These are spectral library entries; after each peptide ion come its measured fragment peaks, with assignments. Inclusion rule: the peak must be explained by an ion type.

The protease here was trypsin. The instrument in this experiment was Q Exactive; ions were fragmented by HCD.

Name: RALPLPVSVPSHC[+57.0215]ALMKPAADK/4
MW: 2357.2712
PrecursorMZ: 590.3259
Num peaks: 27
219.645 68 b_4(2+)
240.135 71 int PAA
262.139 65 y_2
266.150 166 int PVS-H2O
284.161 94 int PVS
313.234 113 a_3
333.177 35 y_3
341.230 499 b_3
345.160 65 int C[+57.0215]AL
355.162 102 int PAAD
438.282 60 b_4
483.260 46 y_5-H2O
501.268 273 y_5
523.373 511 a_5
551.367 999 b_5
621.305 102 y_11(2+)
629.365 67 y_6
664.826 31 y_12(2+)
666.303 77 int PSHC[+57.0215]AL
713.356 227 y_13(2+)
760.398 32 y_7
816.507 101 b_8-H2O
834.512 59 b_8
873.474 66 y_8
944.524 137 y_9
1104.545 164 y_10
1425.696 63 y_13
How sure: 99%